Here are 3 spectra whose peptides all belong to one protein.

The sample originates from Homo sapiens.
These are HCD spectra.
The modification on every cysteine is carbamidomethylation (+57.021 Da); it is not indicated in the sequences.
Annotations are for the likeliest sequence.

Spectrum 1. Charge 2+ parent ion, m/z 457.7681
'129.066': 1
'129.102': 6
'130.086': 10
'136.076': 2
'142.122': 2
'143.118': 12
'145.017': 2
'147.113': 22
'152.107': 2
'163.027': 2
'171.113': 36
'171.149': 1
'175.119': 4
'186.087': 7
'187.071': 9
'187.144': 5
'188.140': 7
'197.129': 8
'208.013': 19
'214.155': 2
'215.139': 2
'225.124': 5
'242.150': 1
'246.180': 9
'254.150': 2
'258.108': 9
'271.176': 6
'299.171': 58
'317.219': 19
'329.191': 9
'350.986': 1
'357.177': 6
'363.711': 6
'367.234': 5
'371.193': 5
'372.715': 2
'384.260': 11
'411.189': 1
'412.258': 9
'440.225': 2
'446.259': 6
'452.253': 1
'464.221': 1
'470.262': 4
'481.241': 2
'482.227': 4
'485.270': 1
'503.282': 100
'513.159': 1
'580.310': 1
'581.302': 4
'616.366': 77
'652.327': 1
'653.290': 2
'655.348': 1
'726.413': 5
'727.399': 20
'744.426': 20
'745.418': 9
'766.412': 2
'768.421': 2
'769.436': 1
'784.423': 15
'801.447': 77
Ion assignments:
m/z 147.113: y1
m/z 246.180: y2
m/z 317.219: y3
m/z 446.259: y4
m/z 503.282: y5
m/z 616.366: y6
m/z 744.426: y7
m/z 372.715: y7 2+
m/z 801.447: y8
m/z 171.113: b2
m/z 299.171: b3
m/z 412.258: b4
m/z 768.421: b8
m/z 129.102: y1-H2O
m/z 130.086: y1-NH3
m/z 485.270: y5-H2O
m/z 726.413: y7-H2O
m/z 727.399: y7-NH3
m/z 363.711: y7-H2O 2+
m/z 784.423: y8-NH3
m/z 452.253: b5-NH3
m/z 580.310: b6-H2O
m/z 652.327: b7-NH3
m/z 143.118: a2
m/z 271.176: a3
m/z 384.260: a4
m/z 186.087: int(GQ)
m/z 187.071: int(GE)
m/z 214.155: int(QL-CO)
m/z 242.150: int(QL)
m/z 258.108: int(GEA)
m/z 357.177: int(GEAV)
m/z 371.193: int(LGEA)
Proposed sequence: LGQLGEAVK (99%)

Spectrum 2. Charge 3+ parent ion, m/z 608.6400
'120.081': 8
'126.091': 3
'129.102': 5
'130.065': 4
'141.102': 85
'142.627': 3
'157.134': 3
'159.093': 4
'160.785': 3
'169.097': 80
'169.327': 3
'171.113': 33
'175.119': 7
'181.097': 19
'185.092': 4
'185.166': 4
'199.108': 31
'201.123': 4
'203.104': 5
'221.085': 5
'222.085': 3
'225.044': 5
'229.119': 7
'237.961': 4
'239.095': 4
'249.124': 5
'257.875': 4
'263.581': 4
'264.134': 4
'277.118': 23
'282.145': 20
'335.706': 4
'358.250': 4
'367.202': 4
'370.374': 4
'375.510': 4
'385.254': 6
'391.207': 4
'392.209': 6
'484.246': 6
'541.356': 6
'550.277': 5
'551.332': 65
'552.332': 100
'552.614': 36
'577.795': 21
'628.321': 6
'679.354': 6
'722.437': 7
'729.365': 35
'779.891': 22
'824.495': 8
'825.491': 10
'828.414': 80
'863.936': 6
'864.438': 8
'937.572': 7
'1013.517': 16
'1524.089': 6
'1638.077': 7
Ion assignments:
m/z 175.119: y1
m/z 385.254: y3
m/z 541.356: y4
m/z 335.706: y5 2+
m/z 577.795: y9 2+
m/z 628.321: y10 2+
m/z 729.365: y12 2+
m/z 779.891: y13 2+
m/z 828.414: y14 2+
m/z 552.614: y14 3+
m/z 863.936: y15 2+
m/z 169.097: b2
m/z 367.202: b4
m/z 141.102: a2
m/z 171.113: int(PT-CO)
m/z 181.097: int(PT-H2O)
m/z 185.092: int(TT-H2O)
m/z 199.108: int(PT)
m/z 203.104: int(TT)
m/z 864.438: y15 2+ isotope
Proposed sequence: PAPTTTTPEEEERPLR (99%)

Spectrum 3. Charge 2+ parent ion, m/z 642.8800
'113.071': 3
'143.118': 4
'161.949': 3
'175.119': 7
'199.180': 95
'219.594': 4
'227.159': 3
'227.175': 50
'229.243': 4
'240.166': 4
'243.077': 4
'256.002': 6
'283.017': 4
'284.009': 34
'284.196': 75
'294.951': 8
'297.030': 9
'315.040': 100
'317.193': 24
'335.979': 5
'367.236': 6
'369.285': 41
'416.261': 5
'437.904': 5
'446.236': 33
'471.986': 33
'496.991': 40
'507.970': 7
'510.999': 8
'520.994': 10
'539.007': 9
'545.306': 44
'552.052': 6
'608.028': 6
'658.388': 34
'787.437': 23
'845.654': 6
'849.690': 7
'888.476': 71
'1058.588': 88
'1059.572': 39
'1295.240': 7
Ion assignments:
m/z 175.119: y1
m/z 317.193: y3
m/z 446.236: y4
m/z 545.306: y5
m/z 658.388: y6
m/z 787.437: y7
m/z 888.476: y8
m/z 1058.588: y10
m/z 227.175: b2
m/z 284.196: b3
m/z 199.180: a2
Proposed sequence: LLGLTQ[Deamidated]LVEAAR (99%)

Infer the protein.
Soluble scavenger receptor cysteine-rich domain-containing protein SSC5D (SSC5D, A1L4H1).